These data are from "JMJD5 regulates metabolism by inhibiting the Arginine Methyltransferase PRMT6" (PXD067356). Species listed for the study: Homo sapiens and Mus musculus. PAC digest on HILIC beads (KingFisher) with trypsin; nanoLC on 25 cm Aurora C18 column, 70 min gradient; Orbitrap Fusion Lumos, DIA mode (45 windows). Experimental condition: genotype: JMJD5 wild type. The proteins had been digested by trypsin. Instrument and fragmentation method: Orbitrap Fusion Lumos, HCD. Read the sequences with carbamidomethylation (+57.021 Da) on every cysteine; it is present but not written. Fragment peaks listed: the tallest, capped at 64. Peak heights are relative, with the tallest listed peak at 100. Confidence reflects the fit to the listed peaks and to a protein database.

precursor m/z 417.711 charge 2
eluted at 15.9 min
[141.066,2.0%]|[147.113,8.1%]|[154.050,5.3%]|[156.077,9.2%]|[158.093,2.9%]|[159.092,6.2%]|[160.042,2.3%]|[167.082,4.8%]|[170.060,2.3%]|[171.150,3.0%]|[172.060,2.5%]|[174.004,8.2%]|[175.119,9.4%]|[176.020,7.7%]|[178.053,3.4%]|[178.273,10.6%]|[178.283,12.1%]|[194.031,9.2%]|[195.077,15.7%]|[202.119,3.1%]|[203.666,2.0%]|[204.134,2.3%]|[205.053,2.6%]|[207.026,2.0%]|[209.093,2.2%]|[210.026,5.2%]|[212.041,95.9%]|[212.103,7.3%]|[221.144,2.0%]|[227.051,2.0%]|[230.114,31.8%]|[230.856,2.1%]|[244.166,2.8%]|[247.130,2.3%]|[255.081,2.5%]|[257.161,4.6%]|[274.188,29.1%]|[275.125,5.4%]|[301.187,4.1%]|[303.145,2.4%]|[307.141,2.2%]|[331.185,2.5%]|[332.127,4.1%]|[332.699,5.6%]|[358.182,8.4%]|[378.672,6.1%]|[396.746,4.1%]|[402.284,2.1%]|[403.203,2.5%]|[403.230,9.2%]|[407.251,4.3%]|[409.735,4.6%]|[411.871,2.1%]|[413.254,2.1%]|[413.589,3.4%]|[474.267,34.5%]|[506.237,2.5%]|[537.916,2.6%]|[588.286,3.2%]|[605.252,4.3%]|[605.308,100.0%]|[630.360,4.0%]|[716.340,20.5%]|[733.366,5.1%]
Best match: TQMAEVR
Estimated probability: 99%
Other contenders: none found
Modifications: none; Elemental formula: C33H59N11O12S; Calculated monoisotopic mass: 833.4065 Da; Neutral mass: 833.407 Da; Order taken from the database: none
Fragment ions:
[141.066,2.0%] (none)|[147.113,8.1%] (none)|[154.050,5.3%] (none)|[156.077,9.2%] (none)|[158.093,2.9%] (y1-NH3)|[159.092,6.2%] (none)|[160.042,2.3%] (none)|[167.082,4.8%] (none)|[170.060,2.3%] (none)|[171.150,3.0%] (none)|[172.060,2.5%] (none)|[174.004,8.2%] (none)|[175.119,9.4%] (y1)|[176.020,7.7%] (none)|[178.053,3.4%] (none)|[178.273,10.6%] (none)|[178.283,12.1%] (none)|[194.031,9.2%] (none)|[195.077,15.7%] (none)|[202.119,3.1%] (a2)|[203.666,2.0%] (none)|[204.134,2.3%] (none)|[205.053,2.6%] (none)|[207.026,2.0%] (none)|[209.093,2.2%] (none)|[210.026,5.2%] (none)|[212.041,95.9%] (none)|[212.103,7.3%] (b2-H2O)|[221.144,2.0%] (none)|[227.051,2.0%] (none)|[230.114,31.8%] (b2)|[230.856,2.1%] (none)|[244.166,2.8%] (none)|[247.130,2.3%] (none)|[255.081,2.5%] (none)|[257.161,4.6%] (y2-NH3)|[274.188,29.1%] (y2)|[275.125,5.4%] (none)|[301.187,4.1%] (none)|[303.145,2.4%] (none)|[307.141,2.2%] (none)|[331.185,2.5%] (none)|[332.127,4.1%] (int. MAE)|[332.699,5.6%] (none)|[358.182,8.4%] (y6-H2O 2+)|[378.672,6.1%] (none)|[396.746,4.1%] (none)|[402.284,2.1%] (none)|[403.203,2.5%] (none)|[403.230,9.2%] (y3)|[407.251,4.3%] (none)|[409.735,4.6%] (none)|[411.871,2.1%] (none)|[413.254,2.1%] (none)|[413.589,3.4%] (none)|[474.267,34.5%] (y4)|[506.237,2.5%] (none)|[537.916,2.6%] (none)|[588.286,3.2%] (y5-NH3)|[605.252,4.3%] (none)|[605.308,100.0%] (y5)|[630.360,4.0%] (none)|[716.340,20.5%] (y6-NH3)|[733.366,5.1%] (y6)